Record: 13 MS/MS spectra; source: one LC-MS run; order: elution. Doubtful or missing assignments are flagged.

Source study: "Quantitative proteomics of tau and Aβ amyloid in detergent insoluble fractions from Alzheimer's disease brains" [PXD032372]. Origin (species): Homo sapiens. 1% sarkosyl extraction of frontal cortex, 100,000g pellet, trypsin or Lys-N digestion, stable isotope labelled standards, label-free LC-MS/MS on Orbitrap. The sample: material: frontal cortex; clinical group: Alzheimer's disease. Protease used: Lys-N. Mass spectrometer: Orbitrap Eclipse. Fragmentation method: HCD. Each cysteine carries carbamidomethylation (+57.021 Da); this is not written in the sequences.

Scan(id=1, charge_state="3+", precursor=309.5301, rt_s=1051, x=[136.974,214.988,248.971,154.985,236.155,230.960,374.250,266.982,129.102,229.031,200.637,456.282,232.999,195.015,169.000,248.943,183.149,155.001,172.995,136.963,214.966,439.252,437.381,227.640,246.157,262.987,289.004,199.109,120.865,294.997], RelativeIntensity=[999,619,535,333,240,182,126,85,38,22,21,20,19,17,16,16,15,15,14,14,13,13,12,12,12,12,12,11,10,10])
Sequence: KVIDPKRA
Reliability: 0.90
Share of listed intensity explained: 12%
Protein: Heterogeneous nuclear ribonucleoprotein D0 (HNRNPD, Q14103)
Location: 165-172
Fragment annotation: 246.157 -> y2+; 374.250 -> y3+; 236.155 -> y4++; 456.282 -> b4+; 227.640 -> y4-NH3++; 439.252 -> b4-NH3+

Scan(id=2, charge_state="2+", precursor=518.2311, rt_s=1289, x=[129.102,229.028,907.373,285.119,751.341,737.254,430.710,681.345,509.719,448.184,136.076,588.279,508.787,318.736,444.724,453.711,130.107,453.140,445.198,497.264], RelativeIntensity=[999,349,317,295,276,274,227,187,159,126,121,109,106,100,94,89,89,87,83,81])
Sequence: KGICEYHE
Reliability: 0.99
Share of listed intensity explained: 42%
Protein: Protein SGT1 homolog (SUGT1, Q9Y2Z0)
Location: 85-92
Fragment annotation: 285.119 -> y2+; 448.184 -> y3+; 737.254 -> y5+; 907.373 -> y7+; 588.279 -> b5+; 751.341 -> b6+; 509.719 -> precursor-NH3++; 453.140 -> internal CEY; 136.076 -> imm(Y)

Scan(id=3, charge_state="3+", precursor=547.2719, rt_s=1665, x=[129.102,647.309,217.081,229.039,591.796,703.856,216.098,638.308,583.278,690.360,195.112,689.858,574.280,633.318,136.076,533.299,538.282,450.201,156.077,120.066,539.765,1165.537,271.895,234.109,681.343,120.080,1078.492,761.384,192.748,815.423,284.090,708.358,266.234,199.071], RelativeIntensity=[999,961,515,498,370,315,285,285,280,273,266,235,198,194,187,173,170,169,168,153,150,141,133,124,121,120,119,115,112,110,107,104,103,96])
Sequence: KSSSFSRSGPGSQLNT
Reliability: 0.90
Share of listed intensity explained: 42%
Protein: Intersectin-1 (ITSN1, Q15811)
Location: 181-196
Fragment annotation: 120.066 -> y1+; 234.109 -> y2+; 539.765 -> b11++; 1165.537 -> b12+; 583.278 -> b12++; 647.309 -> b13++; 703.856 -> b14++; 216.098 -> y2-H2O+; 217.081 -> y2-NH3+; 574.280 -> b12-H2O++; 638.308 -> b13-H2O++; 120.080 -> imm(F)

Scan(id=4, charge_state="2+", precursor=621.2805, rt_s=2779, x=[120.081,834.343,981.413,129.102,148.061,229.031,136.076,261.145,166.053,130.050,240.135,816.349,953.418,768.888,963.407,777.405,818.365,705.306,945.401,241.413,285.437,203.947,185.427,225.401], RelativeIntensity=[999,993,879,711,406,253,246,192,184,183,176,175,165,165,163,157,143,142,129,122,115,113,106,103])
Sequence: KEDSSSAEFLE
Reliability: 0.90
Share of listed intensity explained: 61%
Protein: Sorting nexin-1 (SNX1, Q13596)
Location: 226-236
Fragment annotation: 148.061 -> y1+; 261.145 -> y2+; 705.306 -> b7+; 834.343 -> b8+; 981.413 -> b9+; 130.050 -> y1-H2O+; 240.135 -> b2-H2O+; 963.407 -> b9-H2O+; 953.418 -> a9+; 120.081 -> imm(F)

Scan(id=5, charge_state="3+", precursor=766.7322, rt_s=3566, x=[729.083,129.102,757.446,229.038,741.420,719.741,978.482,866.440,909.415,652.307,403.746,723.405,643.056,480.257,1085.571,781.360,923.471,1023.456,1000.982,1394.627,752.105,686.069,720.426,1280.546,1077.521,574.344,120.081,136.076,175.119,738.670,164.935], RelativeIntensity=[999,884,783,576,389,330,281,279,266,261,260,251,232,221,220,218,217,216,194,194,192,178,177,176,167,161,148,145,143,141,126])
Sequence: KAVGLISHVLEQNQEGDAAYR
Reliability: 0.90
Share of listed intensity explained: 23%
Protein: Methylglutaconyl-CoA hydratase, mitochondrial (AUH, Q13825)
Location: 249-269
Fragment annotation: 175.119 -> y1+; 480.257 -> y4+; 652.307 -> y6+; 781.360 -> y7+; 909.415 -> y8+; 1023.456 -> y9+; 1280.546 -> y11+; 403.746 -> b8++; 574.344 -> b11++; 136.076 -> imm(Y)

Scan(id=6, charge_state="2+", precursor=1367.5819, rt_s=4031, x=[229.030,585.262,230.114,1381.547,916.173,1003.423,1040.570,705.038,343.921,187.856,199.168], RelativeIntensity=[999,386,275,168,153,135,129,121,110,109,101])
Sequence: KNDQDTWDYTNPNLSGQGDPGSNPN
Reliability: 0.60
Fragment annotation: 230.114 -> y2+; 585.262 -> y6+; 1003.423 -> b8+; 1381.547 -> b11+

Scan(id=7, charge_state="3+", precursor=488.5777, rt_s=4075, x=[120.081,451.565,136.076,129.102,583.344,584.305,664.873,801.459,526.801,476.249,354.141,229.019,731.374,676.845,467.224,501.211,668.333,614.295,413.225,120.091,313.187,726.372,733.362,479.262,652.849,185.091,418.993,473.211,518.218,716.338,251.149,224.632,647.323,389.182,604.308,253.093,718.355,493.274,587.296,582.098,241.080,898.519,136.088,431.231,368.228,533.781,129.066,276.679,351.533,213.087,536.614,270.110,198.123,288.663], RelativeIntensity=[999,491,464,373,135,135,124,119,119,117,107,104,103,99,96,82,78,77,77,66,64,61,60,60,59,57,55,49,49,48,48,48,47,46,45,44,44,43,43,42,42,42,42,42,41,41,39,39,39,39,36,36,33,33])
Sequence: KSPYQEFTDHLV
Reliability: 0.99
Share of listed intensity explained: 43%
Protein: Small ribosomal subunit protein uS5 (RPS2, P15880)
Location: 263-274
Fragment annotation: 368.228 -> y3+; 584.305 -> y5+; 731.374 -> y6+; 313.187 -> b3+; 476.249 -> b4+; 604.308 -> b5+; 733.362 -> b6+; 198.123 -> b2-H2O+; 354.141 -> internal TDH; 389.182 -> internal PYQ; 467.224 -> internal TDHL; 501.211 -> internal FTDH; 120.081 -> imm(F); 136.076 -> imm(Y)

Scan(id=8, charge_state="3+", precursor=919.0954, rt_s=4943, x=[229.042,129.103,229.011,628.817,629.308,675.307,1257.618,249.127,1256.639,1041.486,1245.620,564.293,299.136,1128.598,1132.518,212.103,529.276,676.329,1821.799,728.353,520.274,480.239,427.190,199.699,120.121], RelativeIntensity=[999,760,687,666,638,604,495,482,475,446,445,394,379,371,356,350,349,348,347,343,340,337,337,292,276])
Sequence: KAYHEQLSVAEITSSCFEPNSQMV
Reliability: 0.60
Fragment annotation: 249.127 -> y2+; 675.307 -> y6+; 629.308 -> b5+; 564.293 -> b10++; 1256.639 -> b11+; 628.817 -> b11++; 299.136 -> internal PNS

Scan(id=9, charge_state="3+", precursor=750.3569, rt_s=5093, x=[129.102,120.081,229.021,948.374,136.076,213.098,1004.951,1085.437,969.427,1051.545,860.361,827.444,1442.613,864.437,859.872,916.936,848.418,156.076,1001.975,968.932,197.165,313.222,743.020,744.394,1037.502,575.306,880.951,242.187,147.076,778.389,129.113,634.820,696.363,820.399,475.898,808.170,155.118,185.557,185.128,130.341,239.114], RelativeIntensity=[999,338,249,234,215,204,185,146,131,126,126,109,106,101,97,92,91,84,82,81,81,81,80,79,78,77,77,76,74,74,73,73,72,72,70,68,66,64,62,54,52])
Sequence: KLAFAYLEDLHSEFDEQHG
Reliability: 0.90
Share of listed intensity explained: 33%
Protein: Vesicle-trafficking protein SEC22b (SEC22B, O75396)
Location: 82-100
Fragment annotation: 213.098 -> y2+; 948.374 -> y8+; 1085.437 -> y9+; 859.872 -> y14++; 968.932 -> y16++; 242.187 -> b2+; 313.222 -> b3+; 1051.545 -> b9+; 120.081 -> imm(F); 136.076 -> imm(Y); 969.427 -> y16++ 13C

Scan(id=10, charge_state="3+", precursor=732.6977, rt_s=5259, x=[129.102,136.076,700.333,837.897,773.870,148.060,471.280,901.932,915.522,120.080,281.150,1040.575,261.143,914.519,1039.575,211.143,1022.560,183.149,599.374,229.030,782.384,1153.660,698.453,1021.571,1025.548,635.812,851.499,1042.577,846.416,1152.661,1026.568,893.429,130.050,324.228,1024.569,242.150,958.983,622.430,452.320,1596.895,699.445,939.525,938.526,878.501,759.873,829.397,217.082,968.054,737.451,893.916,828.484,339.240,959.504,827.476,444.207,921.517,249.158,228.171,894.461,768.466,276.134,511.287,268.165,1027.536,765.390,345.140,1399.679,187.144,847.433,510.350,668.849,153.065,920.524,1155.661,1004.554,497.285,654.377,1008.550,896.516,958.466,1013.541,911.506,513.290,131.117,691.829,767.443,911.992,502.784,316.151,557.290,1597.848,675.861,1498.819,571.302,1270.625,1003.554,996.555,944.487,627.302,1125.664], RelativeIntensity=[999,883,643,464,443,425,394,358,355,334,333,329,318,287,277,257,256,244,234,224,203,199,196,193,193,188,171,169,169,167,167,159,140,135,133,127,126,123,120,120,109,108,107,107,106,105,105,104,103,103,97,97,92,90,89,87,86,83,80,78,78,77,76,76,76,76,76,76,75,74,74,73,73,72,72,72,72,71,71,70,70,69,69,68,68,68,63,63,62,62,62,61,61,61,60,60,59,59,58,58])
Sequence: KDCPSGRLNLEEFQQLYV
Reliability: 0.90
Share of listed intensity explained: 27%
Protein: Visinin-like protein 1 (VSNL1, P62760)
Location: 36-53
Fragment annotation: 281.150 -> y2+; 571.302 -> b10++; 1270.625 -> b11+; 635.812 -> b11++; 1399.679 -> b12+; 700.333 -> b12++; 773.870 -> b13++; 837.897 -> b14++; 901.932 -> b15++; 958.466 -> b16++; 627.302 -> b11-NH3++; 691.829 -> b12-NH3++; 829.397 -> b14-NH3++; 893.429 -> b15-NH3++; 120.080 -> imm(F); 136.076 -> imm(Y)
Further peaks fit a co-eluting peptide: KIGPILDNSTLQSEVKPILE (3+), giving 148.060 -> y1+; 261.143 -> y2+; 471.280 -> y4+; 599.374 -> y5+; 622.430 -> b6+; 737.451 -> b7+; 851.499 -> b8+; 914.519 -> y8+; 938.526 -> b9+; 1039.575 -> b10+; 1042.577 -> y9+; 1152.661 -> b11+; 1155.661 -> y10+

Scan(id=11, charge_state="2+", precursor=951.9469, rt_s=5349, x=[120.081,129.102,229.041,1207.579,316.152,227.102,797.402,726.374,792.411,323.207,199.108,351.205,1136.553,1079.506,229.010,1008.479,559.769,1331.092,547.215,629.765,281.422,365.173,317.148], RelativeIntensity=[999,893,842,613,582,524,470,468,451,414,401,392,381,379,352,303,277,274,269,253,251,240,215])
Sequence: KVGSFCLSEAGAGSDSFAL
Reliability: 0.90
Share of listed intensity explained: 33%
Protein: Short/branched chain specific acyl-CoA dehydrogenase, mitochondrial (ACADSB, P45954)
Location: 170-188
Fragment annotation: 792.411 -> b7+; 1008.479 -> b9+; 1079.506 -> b10+; 1136.553 -> b11+; 1207.579 -> b12+; 559.769 -> b11-H2O++; 120.081 -> imm(F)

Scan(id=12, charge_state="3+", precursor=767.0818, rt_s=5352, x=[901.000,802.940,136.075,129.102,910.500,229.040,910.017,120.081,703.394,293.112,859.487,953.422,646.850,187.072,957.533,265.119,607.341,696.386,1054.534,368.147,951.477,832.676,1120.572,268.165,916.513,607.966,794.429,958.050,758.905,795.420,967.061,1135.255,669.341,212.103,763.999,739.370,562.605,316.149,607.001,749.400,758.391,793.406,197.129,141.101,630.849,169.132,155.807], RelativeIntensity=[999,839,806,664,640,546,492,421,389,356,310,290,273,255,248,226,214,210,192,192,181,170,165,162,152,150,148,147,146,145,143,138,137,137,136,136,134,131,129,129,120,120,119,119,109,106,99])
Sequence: KPVTGNLRPEEALQALTIYEG
Reliability: 0.90
Share of listed intensity explained: 50%
Protein: Cytoplasmic dynein 1 heavy chain 1 (DYNC1H1, Q14204)
Location: 1265-1285
Fragment annotation: 368.147 -> y3+; 795.420 -> y14++; 646.850 -> b12++; 703.394 -> b13++; 802.940 -> b15++; 859.487 -> b16++; 910.017 -> b17++; 187.072 -> y2-H2O+; 758.905 -> b14-NH3++; 794.429 -> b15-NH3++; 901.000 -> b17-H2O++; 957.533 -> b18-H2O++; 958.050 -> b18-NH3++; 169.132 -> internal PV-CO; 197.129 -> internal PV; 265.119 -> internal YE-CO; 293.112 -> internal YE; 136.075 -> imm(Y)

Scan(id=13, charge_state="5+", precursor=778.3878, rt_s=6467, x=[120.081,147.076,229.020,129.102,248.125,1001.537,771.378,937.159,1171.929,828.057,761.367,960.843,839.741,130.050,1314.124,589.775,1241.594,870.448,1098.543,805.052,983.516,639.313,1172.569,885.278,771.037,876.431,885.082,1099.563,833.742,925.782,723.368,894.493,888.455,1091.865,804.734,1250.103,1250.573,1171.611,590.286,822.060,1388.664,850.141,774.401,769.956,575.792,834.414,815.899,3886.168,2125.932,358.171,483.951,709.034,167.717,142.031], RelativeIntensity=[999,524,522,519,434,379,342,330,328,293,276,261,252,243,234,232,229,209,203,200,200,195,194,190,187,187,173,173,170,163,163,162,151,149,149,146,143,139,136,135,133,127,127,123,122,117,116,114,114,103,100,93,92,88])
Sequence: KLDSRAEACFVNCVERFIDTSQFILNRLEQTQ
Reliability: 0.90
Share of listed intensity explained: 47%
Protein: Mitochondrial import inner membrane translocase subunit Tim8 A (TIMM8A, O60220)
Location: 54-85
Fragment annotation: 147.076 -> y1+; 248.125 -> y2+; 774.401 -> y6+; 888.455 -> y7+; 1001.537 -> y8+; 589.775 -> b10++; 639.313 -> b11++; 1098.543 -> b18++; 771.037 -> b19+++; 804.734 -> b20+++; 1250.103 -> b21++; 833.742 -> b21+++; 1314.124 -> b22++; 876.431 -> b22+++; 130.050 -> y1-NH3+; 358.171 -> y3-H2O+; 870.448 -> y7-H2O+; 983.516 -> y8-H2O+; 1241.594 -> b21-NH3++; 120.081 -> imm(F); 771.378 -> b19+++ 13C